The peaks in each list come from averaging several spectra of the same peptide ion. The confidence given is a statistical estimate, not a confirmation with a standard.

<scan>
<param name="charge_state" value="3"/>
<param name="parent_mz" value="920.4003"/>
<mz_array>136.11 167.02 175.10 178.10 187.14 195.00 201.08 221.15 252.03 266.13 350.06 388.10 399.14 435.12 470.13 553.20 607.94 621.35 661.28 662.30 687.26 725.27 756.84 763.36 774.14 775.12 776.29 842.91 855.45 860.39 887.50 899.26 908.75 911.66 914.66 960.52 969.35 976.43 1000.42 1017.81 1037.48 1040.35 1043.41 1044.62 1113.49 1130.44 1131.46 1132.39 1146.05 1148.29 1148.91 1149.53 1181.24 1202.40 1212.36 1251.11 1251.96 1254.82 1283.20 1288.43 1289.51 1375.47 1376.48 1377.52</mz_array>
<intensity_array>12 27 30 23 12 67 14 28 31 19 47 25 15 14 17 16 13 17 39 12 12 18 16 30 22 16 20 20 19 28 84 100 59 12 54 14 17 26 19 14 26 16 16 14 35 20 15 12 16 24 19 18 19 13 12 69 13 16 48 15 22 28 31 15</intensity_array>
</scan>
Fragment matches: 175.10 (y1), 725.27 (y6), 969.35 (y8), 1040.35 (y9), 1212.36 (y11), 842.91 (y15^2), 1181.24 (y21^2), 1254.82 (y22^2), 1283.20 (y23^2), 195.00 (b2), 252.03 (b3), 399.14 (b4), 470.13 (b5), 763.36 (b7), 960.52 (b18^2), 1017.81 (b19^2), 167.02 (a2), 860.39 (b8 or b16^2), 914.66 (prec-H2O^3)
Top candidate: GHGFAHRPQSVEEDGDAEDAFNAM(ox)R 99%
Monoisotopic mass: 2758.1790 Da | Matched intensity: 31% | Bond coverage: 12 of 24

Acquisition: Material from Zea mays was analysed. MS2 fragmentation method: HCD. MS2 resolution: low (0.5 m/z tolerance).